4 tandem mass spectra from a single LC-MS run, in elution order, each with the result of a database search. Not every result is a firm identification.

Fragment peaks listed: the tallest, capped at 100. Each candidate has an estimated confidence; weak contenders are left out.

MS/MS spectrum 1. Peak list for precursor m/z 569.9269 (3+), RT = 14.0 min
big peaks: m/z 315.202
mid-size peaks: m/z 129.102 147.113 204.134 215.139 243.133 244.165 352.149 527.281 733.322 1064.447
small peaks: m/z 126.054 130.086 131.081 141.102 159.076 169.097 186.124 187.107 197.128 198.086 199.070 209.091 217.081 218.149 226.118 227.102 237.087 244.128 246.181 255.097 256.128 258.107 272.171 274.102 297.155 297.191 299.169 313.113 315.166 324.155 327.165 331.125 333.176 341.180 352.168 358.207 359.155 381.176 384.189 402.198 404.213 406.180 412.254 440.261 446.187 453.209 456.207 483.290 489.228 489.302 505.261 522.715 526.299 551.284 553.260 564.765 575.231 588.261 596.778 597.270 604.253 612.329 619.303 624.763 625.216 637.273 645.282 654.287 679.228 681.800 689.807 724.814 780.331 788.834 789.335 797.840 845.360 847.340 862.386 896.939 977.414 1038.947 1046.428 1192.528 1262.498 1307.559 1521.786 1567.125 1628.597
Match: LESADKSDQN[Deamidated]NTAEGK (prob. 80%); else LESADKSDQ[Deamidated]NNTAEGK (prob. 15%)
Measured neutral mass: 1706.759 Da
Fragment ions for the leading candidate:
| m/z | ion |
|---|---|
| 129.102 | y1-H2O |
| 130.086 | y1-NH3 |
| 147.113 | y1 |
| 186.124 | y2-H2O |
| 187.107 | y2-NH3 |
| 204.134 | y2 |
| 215.139 | a2 |
| 243.133 | b2 |
| 244.128 | y5-H2O(2+) |
| 258.107 | int AEG |
| 274.102 | int SAD |
| 313.113 | int SDQ-H2O |
| 315.166 | y3-H2O |
| 331.125 | int SDQ |
| 333.176 | y3 |
| 359.155 | y7-NH3(2+) |
| 402.198 | int SADK |
| 404.213 | y4 |
| 446.187 | int DKSD |
| 505.261 | y5 |
| 588.261 | y11-NH3(2+) |
| 596.778 | y11(2+) |
| 619.303 | y6 |
| 645.282 | y12-H2O(2+) |
| 654.287 | y12(2+) |
| 689.807 | y13(2+) |
| 724.814 | y14-NH3(2+) |
| 733.322 | y14(2+) |
| 788.834 | y15-H2O(2+) |
| 789.335 | y15-NH3(2+) |
| 797.840 | y15(2+) |
| 845.360 | y8-NH3 |
| 862.386 | y8 |
| 977.414 | y9 |
| 1046.428 | y10-H2O |
| 1064.447 | y10 |
| 1307.559 | y12 |

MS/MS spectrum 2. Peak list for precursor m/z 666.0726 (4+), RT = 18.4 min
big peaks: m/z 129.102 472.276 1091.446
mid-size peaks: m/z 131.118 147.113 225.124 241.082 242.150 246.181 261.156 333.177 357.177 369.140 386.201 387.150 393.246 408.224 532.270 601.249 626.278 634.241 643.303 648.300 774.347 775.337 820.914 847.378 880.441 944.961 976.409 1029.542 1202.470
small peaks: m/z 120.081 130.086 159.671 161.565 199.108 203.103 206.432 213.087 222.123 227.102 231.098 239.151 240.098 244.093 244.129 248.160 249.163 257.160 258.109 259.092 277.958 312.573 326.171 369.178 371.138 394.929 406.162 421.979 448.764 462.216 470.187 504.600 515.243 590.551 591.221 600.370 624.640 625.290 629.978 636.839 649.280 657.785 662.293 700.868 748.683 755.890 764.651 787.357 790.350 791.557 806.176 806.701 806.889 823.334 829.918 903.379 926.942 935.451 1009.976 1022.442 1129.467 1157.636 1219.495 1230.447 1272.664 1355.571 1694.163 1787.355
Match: KQEEQMETEQQN[Deamidated]KDEGKKPEVK (prob. 98%)
Matched intensity: 42% | Bonds covered: 15 of 21 | Measured neutral mass: 2660.261 Da | Order not shown by the fragments: K1-Q2, T8-Q10, D14-E15, G16-K17, P19-E20
Fragment ions:
| m/z | ion |
|---|---|
| 120.081 | b2-H2O(2+) |
| 129.102 | y1-H2O |
| 130.086 | y1-NH3 |
| 147.113 | y1 |
| 239.151 | b2-H2O |
| 246.181 | y2 |
| 257.160 | b2 |
| 326.171 | int PEV |
| 369.140 | int QEE-H2O |
| 369.178 | b3-NH3 |
| 386.201 | b3 |
| 387.150 | int QEE |
| 393.246 | y7(2+) |
| 448.764 | y8-H2O(2+) |
| 472.276 | y4 |
| 515.243 | b4 |
| 600.370 | y5 |
| 625.290 | b5-H2O |
| 626.278 | b15(3+) |
| 629.978 | y16(3+) |
| 636.839 | y11(2+) |
| 643.303 | b5 |
| 700.868 | y12(2+) |
| 755.890 | y13-H2O(2+) |
| 774.347 | b6 |
| 820.914 | y14-NH3(2+) |
| 903.379 | b7 |
| 935.451 | y16-H2O(2+) |
| 1009.976 | y17(2+) |
| 1022.442 | b17-H2O(2+) |
| 1029.542 | y9 |
| 1157.636 | y10 |
| 1272.664 | y11 |

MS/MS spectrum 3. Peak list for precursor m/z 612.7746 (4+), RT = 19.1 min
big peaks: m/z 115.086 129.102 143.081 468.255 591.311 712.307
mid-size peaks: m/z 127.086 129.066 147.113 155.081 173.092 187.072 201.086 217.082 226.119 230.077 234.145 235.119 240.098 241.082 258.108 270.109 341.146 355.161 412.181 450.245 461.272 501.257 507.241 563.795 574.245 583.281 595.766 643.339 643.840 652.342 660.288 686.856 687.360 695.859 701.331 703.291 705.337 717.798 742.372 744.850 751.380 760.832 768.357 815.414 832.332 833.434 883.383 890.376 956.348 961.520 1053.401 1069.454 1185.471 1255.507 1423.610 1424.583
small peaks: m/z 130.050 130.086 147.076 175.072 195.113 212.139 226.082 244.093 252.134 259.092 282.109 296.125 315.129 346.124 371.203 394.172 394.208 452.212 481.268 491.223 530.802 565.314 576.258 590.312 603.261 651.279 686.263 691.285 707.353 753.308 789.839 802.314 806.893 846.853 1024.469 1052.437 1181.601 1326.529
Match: AQEAAAAAADGPPAADGEDGQDPHSK via the M+1 peak (prob. 90%)
Matched intensity: 33% | Bonds covered: 12 of 25 | Measured neutral mass: 2447.069 Da (M+1 peak) | Order not shown by the fragments: A1-A9, D10-G11, P13-A14, A15-D16, G17-E18, G20-Q21
Fragment ions:
| m/z | ion |
|---|---|
| 129.102 | y1-H2O |
| 130.086 | y1-NH3 |
| 147.113 | y1 |
| 226.119 | y4-NH3(2+) |
| 234.145 | y2 |
| 244.093 | int ADG |
| 252.134 | int GPP |
| 258.108 | int AAD |
| 270.109 | int DGP |
| 315.129 | int AADG |
| 341.146 | int QDP |
| 355.161 | int PAAD |
| 371.203 | y3 |
| 412.181 | int PAADG |
| 450.245 | y4-H2O |
| 452.212 | int PPAAD |
| 468.255 | y4 |
| 583.281 | y5 |
| 712.307 | y14(2+) |
| 760.832 | y15(2+) |
| 768.357 | y7 |
| 846.853 | y17(2+) |
| 883.383 | y8 |
| 1024.469 | b12 |
| 1052.437 | y10-NH3 |
| 1069.454 | y10 |
| 1255.507 | y12 |
| 1423.610 | y14 |

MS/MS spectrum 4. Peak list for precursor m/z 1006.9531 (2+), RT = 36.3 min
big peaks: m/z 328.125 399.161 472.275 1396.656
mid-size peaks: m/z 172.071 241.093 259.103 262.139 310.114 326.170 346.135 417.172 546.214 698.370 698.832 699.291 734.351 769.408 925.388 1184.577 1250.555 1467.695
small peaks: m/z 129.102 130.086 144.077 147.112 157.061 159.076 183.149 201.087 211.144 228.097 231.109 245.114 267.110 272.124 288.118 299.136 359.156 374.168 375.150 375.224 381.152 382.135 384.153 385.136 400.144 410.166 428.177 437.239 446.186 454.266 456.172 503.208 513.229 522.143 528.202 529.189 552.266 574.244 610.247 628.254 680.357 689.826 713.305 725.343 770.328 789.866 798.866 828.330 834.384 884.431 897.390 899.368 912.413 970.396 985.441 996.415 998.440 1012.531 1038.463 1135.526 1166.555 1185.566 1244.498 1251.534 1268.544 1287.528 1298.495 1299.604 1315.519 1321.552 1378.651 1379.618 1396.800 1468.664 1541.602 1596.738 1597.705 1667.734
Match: [Carbamyl]-GASSAEAPDGDKDAPEPLDK (prob. 99%)
Matched intensity: 76% | Bonds covered: 16 of 19 | Measured neutral mass: 2011.892 Da | Order not shown by the fragments: G1-A2, G10-D11, P15-E16
Fragment ions:
| m/z | ion |
|---|---|
| 129.102 | y1-H2O |
| 130.086 | y1-NH3 |
| 144.077 | a2 |
| 147.112 | y1 |
| 159.076 | int AS |
| 172.071 | b2 |
| 183.149 | int PL-CO |
| 201.087 | int AE |
| 211.144 | int PL |
| 231.109 | a3 |
| 241.093 | b3-H2O |
| 245.114 | y2-NH3 |
| 259.103 | b3 |
| 262.139 | y2 |
| 272.124 | int AEA |
| 288.118 | int SAE |
| 326.170 | int PLD |
| 328.125 | b4-H2O |
| 346.135 | b4 |
| 359.156 | int DKD |
| 375.150 | int SSAE |
| 375.224 | y3 |
| 385.136 | int PDGD |
| 399.161 | b5-H2O |
| 417.172 | b5 |
| 437.239 | int PEPL |
| 454.266 | y4-H2O |
| 472.275 | y4 |
| 513.229 | int PDGDK |
| 528.202 | b6-H2O |
| 546.214 | b6 |
| 552.266 | int PEPLD |
| 628.254 | int PDGDKD |
| 680.357 | y6-H2O |
| 689.826 | y13-H2O(2+) |
| 698.370 | y6 |
| 698.832 | y13(2+) |
| 725.343 | y14-H2O(2+) |
| 734.351 | y14(2+) |
| 769.408 | y7 |
| 789.866 | y15-H2O(2+) |
| 798.866 | y15(2+) |
| 834.384 | y16(2+) |
| 884.431 | y8 |
| 912.413 | y18-H2O(2+) |
| 925.388 | b19-NH3(2+) |
| 998.440 | p-NH3(2+) |
| 1012.531 | y9 |
| 1184.577 | y11 |
| 1244.498 | b13 |
| 1299.604 | y12 |
| 1378.651 | y13-H2O |
| 1379.618 | y13-NH3 |
| 1396.656 | y13 |
| 1467.695 | y14 |
| 1596.738 | y15 |

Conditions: Sample origin: Homo sapiens. Recorded for this sample: clinical group: histologically normal; time: adult; material: B cells; extract: basic reversed-phase peptide fractionation; method: basic reversed-phase fractionation, LTQ Orbitrap Elite; fraction: 08. Protease used: trypsin. For these spectra the fragmentation method was HCD.